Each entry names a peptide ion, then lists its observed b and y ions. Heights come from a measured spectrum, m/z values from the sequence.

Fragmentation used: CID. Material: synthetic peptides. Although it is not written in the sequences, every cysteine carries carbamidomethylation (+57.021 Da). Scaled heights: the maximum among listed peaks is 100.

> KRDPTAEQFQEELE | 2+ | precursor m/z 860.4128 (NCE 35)
<peaks>
peak_mz 261.14; RelativeIntensity 2; annotation y2
peak_mz 285.20; RelativeIntensity 4; annotation b2
peak_mz 399.71; RelativeIntensity 2; annotation b7^2+
peak_mz 400.23; RelativeIntensity 28; annotation b3
peak_mz 519.23; RelativeIntensity 3; annotation y4
peak_mz 537.27; RelativeIntensity 2; annotation b9^2+
peak_mz 598.33; RelativeIntensity 2; annotation b5
peak_mz 601.30; RelativeIntensity 6; annotation b10^2+
peak_mz 647.29; RelativeIntensity 6; annotation y5
peak_mz 665.82; RelativeIntensity 27; annotation b11^2+
peak_mz 669.37; RelativeIntensity 11; annotation b6
peak_mz 730.34; RelativeIntensity 55; annotation b12^2+
peak_mz 786.89; RelativeIntensity 100; annotation b13^2+
peak_mz 794.36; RelativeIntensity 4; annotation y6
peak_mz 796.37; RelativeIntensity 12; annotation y13^2+
peak_mz 798.41; RelativeIntensity 30; annotation b7
peak_mz 922.42; RelativeIntensity 4; annotation y7
peak_mz 926.47; RelativeIntensity 23; annotation b8
peak_mz 1051.46; RelativeIntensity 2; annotation y8
peak_mz 1073.54; RelativeIntensity 21; annotation b9
peak_mz 1201.60; RelativeIntensity 19; annotation b10
peak_mz 1320.60; RelativeIntensity 29; annotation y11
peak_mz 1330.64; RelativeIntensity 7; annotation b11
peak_mz 1435.62; RelativeIntensity 2; annotation y12
peak_mz 1459.68; RelativeIntensity 3; annotation b12
peak_mz 1591.72; RelativeIntensity 4; annotation y13
</peaks>

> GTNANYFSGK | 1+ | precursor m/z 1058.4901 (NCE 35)
<peaks>
peak_mz 344.16; RelativeIntensity 2; annotation b4
peak_mz 438.23; RelativeIntensity 100; annotation y4
peak_mz 458.20; RelativeIntensity 9; annotation b5
peak_mz 601.30; RelativeIntensity 94; annotation y5
peak_mz 621.26; RelativeIntensity 22; annotation b6
peak_mz 715.34; RelativeIntensity 77; annotation y6
peak_mz 768.33; RelativeIntensity 55; annotation b7
peak_mz 786.38; RelativeIntensity 41; annotation y7
peak_mz 855.36; RelativeIntensity 26; annotation b8
peak_mz 900.42; RelativeIntensity 37; annotation y8
peak_mz 912.38; RelativeIntensity 20; annotation b9
</peaks>

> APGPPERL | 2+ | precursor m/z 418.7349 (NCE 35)
<peaks>
peak_mz 169.10; RelativeIntensity 11; annotation b2
peak_mz 226.12; RelativeIntensity 4; annotation b3
peak_mz 257.65; RelativeIntensity 2; annotation y4^2+
peak_mz 288.20; RelativeIntensity 2; annotation y2
peak_mz 306.18; RelativeIntensity 18; annotation y5^2+
peak_mz 323.17; RelativeIntensity 2; annotation b4
peak_mz 334.69; RelativeIntensity 48; annotation y6^2+
peak_mz 353.19; RelativeIntensity 4; annotation b7^2+
peak_mz 383.22; RelativeIntensity 100; annotation y7^2+
peak_mz 514.30; RelativeIntensity 43; annotation y4
peak_mz 549.27; RelativeIntensity 1; annotation b6
peak_mz 611.35; RelativeIntensity 9; annotation y5
peak_mz 668.37; RelativeIntensity 40; annotation y6
peak_mz 765.43; RelativeIntensity 2; annotation y7
</peaks>

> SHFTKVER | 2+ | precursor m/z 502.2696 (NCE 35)
<peaks>
peak_mz 175.12; RelativeIntensity 5; annotation y1
peak_mz 225.10; RelativeIntensity 48; annotation b2
peak_mz 304.16; RelativeIntensity 3; annotation y2
peak_mz 372.17; RelativeIntensity 25; annotation b3
peak_mz 390.22; RelativeIntensity 9; annotation y6^2+
peak_mz 403.23; RelativeIntensity 10; annotation y3
peak_mz 415.21; RelativeIntensity 2; annotation b7^2+
peak_mz 458.75; RelativeIntensity 22; annotation y7^2+
peak_mz 473.21; RelativeIntensity 5; annotation b4
peak_mz 531.32; RelativeIntensity 10; annotation y4
peak_mz 601.31; RelativeIntensity 2; annotation b5
peak_mz 632.37; RelativeIntensity 41; annotation y5
peak_mz 700.38; RelativeIntensity 2; annotation b6
peak_mz 779.44; RelativeIntensity 100; annotation y6
peak_mz 829.42; RelativeIntensity 8; annotation b7
</peaks>

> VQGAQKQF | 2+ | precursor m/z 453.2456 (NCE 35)
<peaks>
peak_mz 166.09; RelativeIntensity 13; annotation y1
peak_mz 228.13; RelativeIntensity 41; annotation b2
peak_mz 275.65; RelativeIntensity 6; annotation y4^2+
peak_mz 285.16; RelativeIntensity 4; annotation b3
peak_mz 294.14; RelativeIntensity 5; annotation y2
peak_mz 339.68; RelativeIntensity 4; annotation y6^2+
peak_mz 356.19; RelativeIntensity 7; annotation b4
peak_mz 370.71; RelativeIntensity 22; annotation b7^2+
peak_mz 403.71; RelativeIntensity 20; annotation y7^2+
peak_mz 422.24; RelativeIntensity 14; annotation y3
peak_mz 484.25; RelativeIntensity 7; annotation b5
peak_mz 550.30; RelativeIntensity 10; annotation y4
peak_mz 612.35; RelativeIntensity 17; annotation b6
peak_mz 621.34; RelativeIntensity 5; annotation y5
peak_mz 678.36; RelativeIntensity 100; annotation y6
peak_mz 740.40; RelativeIntensity 17; annotation b7
</peaks>

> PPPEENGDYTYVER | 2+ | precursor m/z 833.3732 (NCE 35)
<peaks>
peak_mz 403.23; RelativeIntensity 1; annotation y3
peak_mz 550.25; RelativeIntensity 2; annotation b5
peak_mz 566.29; RelativeIntensity 2; annotation y4
peak_mz 667.34; RelativeIntensity 4; annotation y5
peak_mz 736.32; RelativeIntensity 26; annotation y12^2+
peak_mz 784.85; RelativeIntensity 100; annotation y13^2+
peak_mz 945.43; RelativeIntensity 2; annotation y7
peak_mz 1002.45; RelativeIntensity 4; annotation y8
peak_mz 1116.50; RelativeIntensity 6; annotation y9
peak_mz 1245.54; RelativeIntensity 5; annotation y10
peak_mz 1374.58; RelativeIntensity 2; annotation y11
peak_mz 1471.63; RelativeIntensity 11; annotation y12
peak_mz 1491.63; RelativeIntensity 2; annotation b13
</peaks>

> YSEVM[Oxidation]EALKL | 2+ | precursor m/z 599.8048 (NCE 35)
<peaks>
peak_mz 251.10; RelativeIntensity 10; annotation b2
peak_mz 260.20; RelativeIntensity 36; annotation y2
peak_mz 373.28; RelativeIntensity 12; annotation y3
peak_mz 380.15; RelativeIntensity 6; annotation b3
peak_mz 444.32; RelativeIntensity 6; annotation y4
peak_mz 474.76; RelativeIntensity 1; annotation y8^2+
peak_mz 479.21; RelativeIntensity 8; annotation b4
peak_mz 518.27; RelativeIntensity 1; annotation y9^2+
peak_mz 534.26; RelativeIntensity 30; annotation b9^2+
peak_mz 573.36; RelativeIntensity 12; annotation y5
peak_mz 626.25; RelativeIntensity 6; annotation b5
peak_mz 720.40; RelativeIntensity 19; annotation y6
peak_mz 755.29; RelativeIntensity 7; annotation b6
peak_mz 819.46; RelativeIntensity 17; annotation y7
peak_mz 826.33; RelativeIntensity 11; annotation b7
peak_mz 939.41; RelativeIntensity 100; annotation b8
peak_mz 948.51; RelativeIntensity 25; annotation y8
peak_mz 1035.54; RelativeIntensity 10; annotation y9
peak_mz 1067.51; RelativeIntensity 8; annotation b9
</peaks>

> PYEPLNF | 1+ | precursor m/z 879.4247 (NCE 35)
<peaks>
peak_mz 280.13; RelativeIntensity 9; annotation y2
peak_mz 390.17; RelativeIntensity 14; annotation b3
peak_mz 393.21; RelativeIntensity 2; annotation y3
peak_mz 487.22; RelativeIntensity 3; annotation b4
peak_mz 490.27; RelativeIntensity 100; annotation y4
peak_mz 600.30; RelativeIntensity 15; annotation b5
peak_mz 619.31; RelativeIntensity 10; annotation y5
peak_mz 714.35; RelativeIntensity 29; annotation b6
</peaks>

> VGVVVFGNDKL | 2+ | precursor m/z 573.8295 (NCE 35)
<peaks>
peak_mz 256.17; RelativeIntensity 26; annotation b3
peak_mz 260.20; RelativeIntensity 3; annotation y2
peak_mz 355.23; RelativeIntensity 46; annotation b4
peak_mz 375.22; RelativeIntensity 4; annotation y3
peak_mz 396.72; RelativeIntensity 4; annotation y7^2+
peak_mz 446.25; RelativeIntensity 2; annotation y8^2+
peak_mz 454.30; RelativeIntensity 49; annotation b5
peak_mz 489.27; RelativeIntensity 7; annotation y4
peak_mz 495.78; RelativeIntensity 11; annotation y9^2+
peak_mz 508.28; RelativeIntensity 14; annotation b10^2+
peak_mz 546.29; RelativeIntensity 50; annotation y5
peak_mz 601.37; RelativeIntensity 31; annotation b6
peak_mz 658.39; RelativeIntensity 5; annotation b7
peak_mz 693.36; RelativeIntensity 100; annotation y6
peak_mz 772.44; RelativeIntensity 2; annotation b8
peak_mz 792.43; RelativeIntensity 78; annotation y7
peak_mz 887.46; RelativeIntensity 9; annotation b9
peak_mz 891.49; RelativeIntensity 49; annotation y8
peak_mz 990.56; RelativeIntensity 5; annotation y9
peak_mz 1015.56; RelativeIntensity 15; annotation b10
peak_mz 1047.58; RelativeIntensity 5; annotation y10
</peaks>

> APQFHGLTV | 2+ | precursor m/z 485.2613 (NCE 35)
<peaks>
peak_mz 169.10; RelativeIntensity 4; annotation b2
peak_mz 219.13; RelativeIntensity 45; annotation y2
peak_mz 297.16; RelativeIntensity 2; annotation b3
peak_mz 332.22; RelativeIntensity 2; annotation y3
peak_mz 376.20; RelativeIntensity 9; annotation b7^2+
peak_mz 389.24; RelativeIntensity 3; annotation y4
peak_mz 401.22; RelativeIntensity 15; annotation y7^2+
peak_mz 426.72; RelativeIntensity 77; annotation b8^2+
peak_mz 444.22; RelativeIntensity 5; annotation b4
peak_mz 449.74; RelativeIntensity 100; annotation y8^2+
peak_mz 526.30; RelativeIntensity 9; annotation y5
peak_mz 581.28; RelativeIntensity 19; annotation b5
peak_mz 638.30; RelativeIntensity 4; annotation b6
peak_mz 673.37; RelativeIntensity 15; annotation y6
peak_mz 751.39; RelativeIntensity 76; annotation b7
peak_mz 801.43; RelativeIntensity 15; annotation y7
peak_mz 852.44; RelativeIntensity 20; annotation b8
peak_mz 898.48; RelativeIntensity 2; annotation y8
</peaks>

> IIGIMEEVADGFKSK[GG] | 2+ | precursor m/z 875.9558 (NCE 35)
<peaks>
peak_mz 261.16; RelativeIntensity 3; annotation y1
peak_mz 284.20; RelativeIntensity 9; annotation b3
peak_mz 397.28; RelativeIntensity 8; annotation b4
peak_mz 476.28; RelativeIntensity 27; annotation y3
peak_mz 483.26; RelativeIntensity 3; annotation y8^2+
peak_mz 528.32; RelativeIntensity 7; annotation b5
peak_mz 612.30; RelativeIntensity 4; annotation y10^2+
peak_mz 623.35; RelativeIntensity 16; annotation y4
peak_mz 657.36; RelativeIntensity 8; annotation b6
peak_mz 677.82; RelativeIntensity 11; annotation y11^2+
peak_mz 680.37; RelativeIntensity 97; annotation y5
peak_mz 702.37; RelativeIntensity 3; annotation b13^2+
peak_mz 734.36; RelativeIntensity 13; annotation y12^2+
peak_mz 745.88; RelativeIntensity 6; annotation b14^2+
peak_mz 762.87; RelativeIntensity 72; annotation y13^2+
peak_mz 786.41; RelativeIntensity 22; annotation b7
peak_mz 795.40; RelativeIntensity 77; annotation y6
peak_mz 819.41; RelativeIntensity 30; annotation y14^2+
peak_mz 866.44; RelativeIntensity 100; annotation y7
peak_mz 885.48; RelativeIntensity 11; annotation b8
peak_mz 956.51; RelativeIntensity 22; annotation b9
peak_mz 965.51; RelativeIntensity 53; annotation y8
peak_mz 1071.54; RelativeIntensity 33; annotation b10
peak_mz 1094.55; RelativeIntensity 44; annotation y9
peak_mz 1128.56; RelativeIntensity 7; annotation b11
peak_mz 1223.59; RelativeIntensity 53; annotation y10
peak_mz 1275.63; RelativeIntensity 15; annotation b12
peak_mz 1354.63; RelativeIntensity 72; annotation y11
peak_mz 1467.71; RelativeIntensity 2; annotation y12
peak_mz 1490.76; RelativeIntensity 3; annotation b14
peak_mz 1524.74; RelativeIntensity 11; annotation y13
</peaks>

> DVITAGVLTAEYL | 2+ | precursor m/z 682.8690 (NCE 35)
<peaks>
peak_mz 215.10; RelativeIntensity 3; annotation b2
peak_mz 295.17; RelativeIntensity 12; annotation y2
peak_mz 328.19; RelativeIntensity 9; annotation b3
peak_mz 424.21; RelativeIntensity 4; annotation y3
peak_mz 429.23; RelativeIntensity 8; annotation b4
peak_mz 495.24; RelativeIntensity 8; annotation y4
peak_mz 500.27; RelativeIntensity 11; annotation b5
peak_mz 557.29; RelativeIntensity 6; annotation b6
peak_mz 596.29; RelativeIntensity 34; annotation y5
peak_mz 656.36; RelativeIntensity 85; annotation b7
peak_mz 709.38; RelativeIntensity 100; annotation y6
peak_mz 769.45; RelativeIntensity 21; annotation b8
peak_mz 808.45; RelativeIntensity 4; annotation y7
peak_mz 865.47; RelativeIntensity 28; annotation y8
peak_mz 870.49; RelativeIntensity 13; annotation b9
peak_mz 936.50; RelativeIntensity 12; annotation y9
peak_mz 941.53; RelativeIntensity 4; annotation b10
peak_mz 1037.55; RelativeIntensity 25; annotation y10
peak_mz 1070.57; RelativeIntensity 19; annotation b11
peak_mz 1150.64; RelativeIntensity 1; annotation y11
peak_mz 1233.64; RelativeIntensity 11; annotation b12
</peaks>

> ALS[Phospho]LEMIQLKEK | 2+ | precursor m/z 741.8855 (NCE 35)
<peaks>
peak_mz 276.16; RelativeIntensity 20; annotation y2
peak_mz 352.13; RelativeIntensity 19; annotation b3
peak_mz 404.25; RelativeIntensity 25; annotation y3
peak_mz 445.26; RelativeIntensity 4; annotation y7^2+
peak_mz 465.21; RelativeIntensity 2; annotation b4
peak_mz 509.78; RelativeIntensity 4; annotation y8^2+
peak_mz 517.33; RelativeIntensity 46; annotation y4
peak_mz 566.33; RelativeIntensity 70; annotation y9^2+
peak_mz 594.25; RelativeIntensity 15; annotation b5
peak_mz 645.39; RelativeIntensity 100; annotation y5
peak_mz 649.82; RelativeIntensity 87; annotation y10^2+
peak_mz 668.83; RelativeIntensity 12; annotation b11^2+
peak_mz 706.37; RelativeIntensity 11; annotation y11^2+
peak_mz 725.29; RelativeIntensity 33; annotation b6
peak_mz 758.48; RelativeIntensity 41; annotation y6
peak_mz 838.38; RelativeIntensity 4; annotation b7
peak_mz 889.52; RelativeIntensity 59; annotation y7
peak_mz 966.44; RelativeIntensity 4; annotation b8
peak_mz 1018.56; RelativeIntensity 41; annotation y8
peak_mz 1079.52; RelativeIntensity 14; annotation b9
peak_mz 1131.64; RelativeIntensity 46; annotation y9
peak_mz 1207.62; RelativeIntensity 5; annotation b10
peak_mz 1298.64; RelativeIntensity 6; annotation y10
peak_mz 1336.66; RelativeIntensity 13; annotation b11
</peaks>

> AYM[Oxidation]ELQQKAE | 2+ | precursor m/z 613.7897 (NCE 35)
<peaks>
peak_mz 219.10; RelativeIntensity 7; annotation y2
peak_mz 235.11; RelativeIntensity 1; annotation b2
peak_mz 347.19; RelativeIntensity 13; annotation y3
peak_mz 382.14; RelativeIntensity 5; annotation b3
peak_mz 423.22; RelativeIntensity 3; annotation y7^2+
peak_mz 475.25; RelativeIntensity 12; annotation y4
peak_mz 496.74; RelativeIntensity 15; annotation y8^2+
peak_mz 504.74; RelativeIntensity 22; annotation b8^2+
peak_mz 511.19; RelativeIntensity 10; annotation b4
peak_mz 540.26; RelativeIntensity 100; annotation b9^2+
peak_mz 578.27; RelativeIntensity 5; annotation y9^2+
peak_mz 603.31; RelativeIntensity 12; annotation y5
peak_mz 624.27; RelativeIntensity 16; annotation b5
peak_mz 716.39; RelativeIntensity 6; annotation y6
peak_mz 752.33; RelativeIntensity 12; annotation b6
peak_mz 845.44; RelativeIntensity 13; annotation y7
peak_mz 880.39; RelativeIntensity 19; annotation b7
peak_mz 992.47; RelativeIntensity 6; annotation y8
peak_mz 1008.48; RelativeIntensity 12; annotation b8
peak_mz 1079.52; RelativeIntensity 12; annotation b9
</peaks>